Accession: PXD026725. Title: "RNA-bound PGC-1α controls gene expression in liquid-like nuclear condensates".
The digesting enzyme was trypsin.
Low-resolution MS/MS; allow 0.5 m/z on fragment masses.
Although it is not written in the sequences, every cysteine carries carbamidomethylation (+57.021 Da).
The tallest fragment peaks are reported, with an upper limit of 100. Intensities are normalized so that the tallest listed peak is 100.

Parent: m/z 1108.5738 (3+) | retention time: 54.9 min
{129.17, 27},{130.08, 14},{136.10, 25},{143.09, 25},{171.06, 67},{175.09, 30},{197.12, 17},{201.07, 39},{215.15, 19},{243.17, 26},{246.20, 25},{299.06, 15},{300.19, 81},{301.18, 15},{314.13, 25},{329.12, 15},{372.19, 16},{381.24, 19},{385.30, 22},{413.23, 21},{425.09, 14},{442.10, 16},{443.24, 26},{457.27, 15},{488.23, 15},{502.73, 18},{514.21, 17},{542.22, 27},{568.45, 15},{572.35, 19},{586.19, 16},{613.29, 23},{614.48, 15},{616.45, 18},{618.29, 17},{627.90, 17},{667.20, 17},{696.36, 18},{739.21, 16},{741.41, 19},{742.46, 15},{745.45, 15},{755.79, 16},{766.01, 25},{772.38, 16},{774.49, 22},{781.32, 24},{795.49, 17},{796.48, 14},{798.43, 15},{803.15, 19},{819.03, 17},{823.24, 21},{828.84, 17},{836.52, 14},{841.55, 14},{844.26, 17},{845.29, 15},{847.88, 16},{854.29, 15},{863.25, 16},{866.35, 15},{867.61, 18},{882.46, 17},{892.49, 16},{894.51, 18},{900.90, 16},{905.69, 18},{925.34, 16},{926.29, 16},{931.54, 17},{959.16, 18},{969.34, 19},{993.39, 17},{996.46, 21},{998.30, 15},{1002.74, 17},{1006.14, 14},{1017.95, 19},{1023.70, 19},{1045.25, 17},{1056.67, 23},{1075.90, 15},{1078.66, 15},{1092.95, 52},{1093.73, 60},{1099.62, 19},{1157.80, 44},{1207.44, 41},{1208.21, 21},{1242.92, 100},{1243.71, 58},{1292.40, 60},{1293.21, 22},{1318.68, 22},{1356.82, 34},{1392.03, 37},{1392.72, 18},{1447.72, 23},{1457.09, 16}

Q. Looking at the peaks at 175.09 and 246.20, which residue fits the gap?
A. With a residue mass of 71.04, alanine (A) matches the gap of 71.11.

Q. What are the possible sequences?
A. VAELEAQVAVEPVRAGEKEATSQSVEQLEAR
Estimated confidence: 99%

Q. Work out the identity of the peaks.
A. [(143.09, "a_2"), (171.06, "b_2"), (175.09, "y_1"), (246.20, "y_2"), (300.19, "b_3"), (413.23, "b_4"), (488.23, "y_4"), (514.21, "a_5"), (542.22, "b_5"), (613.29, "b_6"), (616.45, "y_5"), (741.41, "b_7"), (745.45, "y_6"), (931.54, "y_8"), (1092.95, "y_20^2"), (1157.80, "y_21^2"), (1207.44, "y_22^2"), (1242.92, "y_23^2"), (1292.40, "y_24^2"), (1318.68, "y_12"), (1392.03, "y_26^2"), (1447.72, "y_13")]

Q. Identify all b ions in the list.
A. b2, b3, b4, b5, b6 and b7.

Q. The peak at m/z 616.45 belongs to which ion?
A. m/z 616.45 is identified as y_5, representing the last 5 residues (QLEAR), charge 1+.

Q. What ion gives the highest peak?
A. For m/z 1242.92, the assignment is y_23^2: the last 23 residues (AVEPVRAGEKEATSQSVEQLEAR), charge 2+.